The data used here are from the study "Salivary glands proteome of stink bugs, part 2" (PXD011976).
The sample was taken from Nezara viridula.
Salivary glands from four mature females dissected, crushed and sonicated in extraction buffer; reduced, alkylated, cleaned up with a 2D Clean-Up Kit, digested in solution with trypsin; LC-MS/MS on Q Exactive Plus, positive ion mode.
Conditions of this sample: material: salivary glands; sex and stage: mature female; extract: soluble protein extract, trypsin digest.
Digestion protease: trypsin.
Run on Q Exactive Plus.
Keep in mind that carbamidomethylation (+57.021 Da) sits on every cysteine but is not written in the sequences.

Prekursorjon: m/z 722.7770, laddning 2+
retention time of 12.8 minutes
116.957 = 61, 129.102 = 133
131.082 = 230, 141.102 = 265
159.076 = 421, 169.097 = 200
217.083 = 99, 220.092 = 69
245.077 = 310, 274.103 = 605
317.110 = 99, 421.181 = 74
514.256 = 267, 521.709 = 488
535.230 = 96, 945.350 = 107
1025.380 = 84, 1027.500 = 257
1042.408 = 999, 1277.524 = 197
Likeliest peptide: SADEPSCYNCNK
Probability correct: 99%
Modified residues: only the fixed ones
Monoisotopic mass: 1443.5395 Da
Error: -0.0 ppm
Explained intensity: 71%
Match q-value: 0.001
Protein: CCHC-type domain-containing protein (NEZAVI_LOCUS10649, A0A9P0MQX6)
Residues: 75-86
Species: Nezara viridula
Measured neutral mass: 1443.539 Da
Specificity: one end was not made by the enzyme
Order taken from the database: S1-A2, S6-Y8, N9-K12
Ions assigned: 1042.408: y8 | 274.103: b3 | 521.709: y8++ | 159.076: b2 | 245.077: int(DE) | 131.082: a2 | 129.102: y1-H2O | 945.350: y7 | 217.083: int(DE-CO) | 535.230: y4 | 1025.380: y8-NH3